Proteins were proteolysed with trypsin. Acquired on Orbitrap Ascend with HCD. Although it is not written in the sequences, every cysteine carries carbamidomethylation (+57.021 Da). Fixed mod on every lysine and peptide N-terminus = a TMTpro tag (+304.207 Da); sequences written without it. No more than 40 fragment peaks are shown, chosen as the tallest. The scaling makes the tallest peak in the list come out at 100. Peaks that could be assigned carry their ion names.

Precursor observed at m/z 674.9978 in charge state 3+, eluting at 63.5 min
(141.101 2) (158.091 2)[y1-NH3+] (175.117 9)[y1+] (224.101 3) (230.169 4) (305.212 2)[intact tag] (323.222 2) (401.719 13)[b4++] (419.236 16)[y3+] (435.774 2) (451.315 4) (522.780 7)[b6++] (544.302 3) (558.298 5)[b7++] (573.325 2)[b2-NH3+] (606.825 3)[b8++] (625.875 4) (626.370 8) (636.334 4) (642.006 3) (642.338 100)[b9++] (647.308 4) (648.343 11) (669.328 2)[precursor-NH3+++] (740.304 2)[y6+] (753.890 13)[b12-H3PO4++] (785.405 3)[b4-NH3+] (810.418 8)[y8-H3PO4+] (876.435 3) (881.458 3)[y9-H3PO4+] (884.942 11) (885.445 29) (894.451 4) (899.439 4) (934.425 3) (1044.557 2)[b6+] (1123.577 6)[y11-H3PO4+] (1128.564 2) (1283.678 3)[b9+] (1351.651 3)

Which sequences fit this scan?
#1 ERPDLEAPAPGS[+79.9663]PFR - 0.99

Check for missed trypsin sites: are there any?
No site was missed.

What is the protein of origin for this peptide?
Kinesin-like protein KIF13B (KIF13B, Q9NQT8, Homo sapiens), residues 1633 to 1647.

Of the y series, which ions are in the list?
y1, y3 and y6.